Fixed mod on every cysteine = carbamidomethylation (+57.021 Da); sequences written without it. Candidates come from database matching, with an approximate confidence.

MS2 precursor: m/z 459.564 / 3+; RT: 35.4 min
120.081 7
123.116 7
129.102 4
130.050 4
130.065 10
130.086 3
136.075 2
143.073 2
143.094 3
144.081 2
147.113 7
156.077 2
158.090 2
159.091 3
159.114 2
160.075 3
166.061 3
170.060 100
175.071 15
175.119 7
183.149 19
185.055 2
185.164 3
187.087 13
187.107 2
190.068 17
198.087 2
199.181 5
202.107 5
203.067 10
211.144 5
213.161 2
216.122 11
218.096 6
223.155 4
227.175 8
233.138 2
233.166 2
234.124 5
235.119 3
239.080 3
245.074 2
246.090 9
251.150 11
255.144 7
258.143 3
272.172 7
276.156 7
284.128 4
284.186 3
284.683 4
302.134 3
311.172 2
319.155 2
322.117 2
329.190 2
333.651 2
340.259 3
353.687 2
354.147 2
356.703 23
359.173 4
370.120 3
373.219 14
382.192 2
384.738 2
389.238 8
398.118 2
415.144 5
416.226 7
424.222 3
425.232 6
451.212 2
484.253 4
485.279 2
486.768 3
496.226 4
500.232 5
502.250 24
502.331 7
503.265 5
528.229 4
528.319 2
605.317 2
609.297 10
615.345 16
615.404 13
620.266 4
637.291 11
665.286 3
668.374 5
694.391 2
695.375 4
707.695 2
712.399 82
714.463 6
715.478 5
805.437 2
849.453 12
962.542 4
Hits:
#1 WN[-17.0265]MLHPLETPR [0.70]
Assigned peaks: 175.12 is y1 +R | 272.17 is y2 +P | 373.22 is y3 +T | 615.35 is y5 +LE | 712.40 is y6 +P | 356.70 is y6²⁺ | 849.45 is y7 +H | 425.23 is y7²⁺ | 962.54 is y8 +L | 415.14 is b3 +WN[-17.0265]M | 528.23 is b4 +L | 665.29 is b5 +H | 158.09 is y1-NH3 | 255.14 is y2-NH3 | 484.25 is y4-H2O | 694.39 is y6-H2O | 695.38 is y6-NH3 | 416.23 is y7-H2O²⁺ | 398.12 is b3-NH3 | 500.23 is a4 | 637.29 is a5 | 382.19 is int MLH | 159.09 is imm(W)

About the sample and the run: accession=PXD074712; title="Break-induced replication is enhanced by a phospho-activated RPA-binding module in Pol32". The study covers Escherichia coli and Saccharomyces cerevisiae. Trx-Pol32 RBM kinase reactions were reduced with TCEP, alkylated with iodoacetamide, desalted, digested with trypsin, cleaned up on C18, with optional TiO2 phosphopeptide enrichment. nanoLC on PepMap Neo C18, Orbitrap Exploris 480 with FAIMS, DDA HCD. Recorded for this sample: material: recombinant Trx-Pol32 RBM (aa 248-264) fusion protein expressed in E. coli; treatment: in vitro kinase reaction with TAP-tagged Cdc7. Proteolysis: trypsin. The peptide ions were fragmented by HCD; the mass spectrometer was Orbitrap Exploris 480.